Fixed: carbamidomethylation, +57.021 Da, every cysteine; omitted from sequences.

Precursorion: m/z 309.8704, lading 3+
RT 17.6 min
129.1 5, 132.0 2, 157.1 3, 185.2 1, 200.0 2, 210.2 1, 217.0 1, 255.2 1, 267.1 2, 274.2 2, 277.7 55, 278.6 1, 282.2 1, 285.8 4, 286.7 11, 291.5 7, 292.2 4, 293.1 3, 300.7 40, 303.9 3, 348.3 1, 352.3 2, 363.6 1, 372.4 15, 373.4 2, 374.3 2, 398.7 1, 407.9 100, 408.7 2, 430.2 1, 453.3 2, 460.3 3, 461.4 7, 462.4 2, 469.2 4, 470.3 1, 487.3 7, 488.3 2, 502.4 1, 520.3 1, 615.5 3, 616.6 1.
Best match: IAKIEVVR (prob. 99%)
Chemical formula: C42H78N12O11
Bond coverage: 3 of 7
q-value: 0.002
From protein: Large ribosomal subunit protein bL19 (rplS, O31742)
Protein positions: 81-88
Neutral mass: 926.589 Da
Residues the ladder does not order: I4-R8
Peaks accounted for: 372.4: y6^2+, 407.9: y7^2+, 615.5: y5, 616.6: y5 isotope

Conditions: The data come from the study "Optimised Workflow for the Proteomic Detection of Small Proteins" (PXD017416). Sample from Bacillus subtilis subsp. subtilis str. 168. Sample details: strain: 168 trp+; material: cells (intracellular proteins); extract: Arg-C digest; method: LTQ Orbitrap Elite, CID. Fragmentation | CID. Expect fragment mass errors of up to 0.5 m/z.